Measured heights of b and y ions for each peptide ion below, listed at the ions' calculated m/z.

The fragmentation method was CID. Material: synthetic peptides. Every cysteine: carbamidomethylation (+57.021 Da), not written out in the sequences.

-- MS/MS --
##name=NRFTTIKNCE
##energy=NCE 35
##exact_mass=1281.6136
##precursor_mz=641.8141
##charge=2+
271.151 = 0.09 b2
308.091 = 0.25 y2
418.220 = 0.04 b3
422.134 = 0.32 y3
431.251 = 0.06 b7²⁺
488.272 = 0.18 b8²⁺
519.267 = 0.16 b4
550.229 = 0.57 y4
568.287 = 0.18 b9²⁺
584.793 = 0.05 y9²⁺
620.315 = 0.27 b5
663.313 = 0.11 y5
733.399 = 0.84 b6
764.361 = 0.09 y6
861.494 = 1.00 b7
865.408 = 0.06 y7
975.537 = 0.27 b8
1012.477 = 0.06 y8

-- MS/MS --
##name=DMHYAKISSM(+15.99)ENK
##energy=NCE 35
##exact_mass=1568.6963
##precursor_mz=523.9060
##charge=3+
247.075 = 0.03 b2
261.156 = 0.25 y2
269.121 = 0.07 y4²⁺
312.637 = 0.03 y5²⁺
356.153 = 0.04 y6²⁺
373.668 = 0.06 b6²⁺
384.134 = 0.34 b3
390.198 = 0.01 y3
412.695 = 0.21 y7²⁺
430.210 = 0.22 b7²⁺
473.726 = 0.10 b8²⁺
476.742 = 0.13 y8²⁺
512.261 = 0.94 y9²⁺
517.242 = 0.09 b9²⁺
537.234 = 0.04 y4
547.197 = 0.16 b4
590.760 = 0.07 b10²⁺
593.792 = 0.91 y10²⁺
618.234 = 0.27 b5
624.266 = 0.24 y5
655.281 = 0.40 b11²⁺
662.322 = 1.00 y11²⁺
711.298 = 0.58 y6
712.303 = 0.33 b12²⁺
746.329 = 0.21 b6
824.382 = 0.10 y7
859.413 = 0.04 b7

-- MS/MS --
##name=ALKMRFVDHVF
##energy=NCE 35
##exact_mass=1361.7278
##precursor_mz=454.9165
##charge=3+
157.115 = 0.06 b3²⁺
166.086 = 0.24 y1
185.128 = 0.05 b2
201.610 = 0.03 y3²⁺
265.155 = 0.13 y2
300.686 = 0.02 b5²⁺
382.192 = 0.02 y6²⁺
402.214 = 0.04 y3
423.755 = 0.03 b7²⁺
444.264 = 0.01 b4
481.268 = 0.03 b8²⁺
517.241 = 0.01 y4
525.763 = 0.06 y8²⁺
549.797 = 1.00 b9²⁺
589.811 = 0.70 y9²⁺
599.332 = 0.98 b10²⁺
600.365 = 0.18 b5
616.309 = 0.01 y5
646.353 = 0.04 y10²⁺
763.377 = 0.01 y6
961.529 = 0.01 b8